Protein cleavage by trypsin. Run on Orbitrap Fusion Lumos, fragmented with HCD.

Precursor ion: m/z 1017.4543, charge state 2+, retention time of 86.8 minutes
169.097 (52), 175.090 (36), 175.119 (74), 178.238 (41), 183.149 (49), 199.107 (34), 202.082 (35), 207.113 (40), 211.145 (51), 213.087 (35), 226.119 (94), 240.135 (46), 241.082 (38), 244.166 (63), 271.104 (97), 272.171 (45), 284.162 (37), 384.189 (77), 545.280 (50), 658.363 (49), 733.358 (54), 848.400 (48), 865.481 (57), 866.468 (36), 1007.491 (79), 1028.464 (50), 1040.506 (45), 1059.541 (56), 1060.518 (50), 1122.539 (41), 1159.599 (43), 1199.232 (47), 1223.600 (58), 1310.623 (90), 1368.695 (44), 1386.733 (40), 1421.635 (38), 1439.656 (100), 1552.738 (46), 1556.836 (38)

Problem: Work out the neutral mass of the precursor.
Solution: Neutral mass: 2032.894 Da; formula: (m/z − 1.00728) × 2.

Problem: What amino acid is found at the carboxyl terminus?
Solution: Arginine (R).

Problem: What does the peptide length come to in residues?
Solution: Its length is 16 residues.

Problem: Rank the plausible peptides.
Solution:
#1 SNS(ph)LLESTDYWLQNQR: high, 85%
#2 S(ph)NSLLESTDYWLQNQR: very low, 10%
The site of the modification is ambiguous.

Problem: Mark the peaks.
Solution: y1 at 175.119, y4 at 545.280, y5 at 658.363, y8 at 1122.539, y10 at 1310.623, y11 at 1439.656, y12 at 1552.738, b2 at 202.082, y11-18 at 1421.635, b3-98 at 271.104, b4-98 at 384.189

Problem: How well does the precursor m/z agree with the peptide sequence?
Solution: The calculated value is m/z 1017.4519, and the resulting error is +2.4 ppm.

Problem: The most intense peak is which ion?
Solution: m/z 1439.656 corresponds to y11, i.e. the last 11 residues (ESTDYWLQNQR), charge 1+.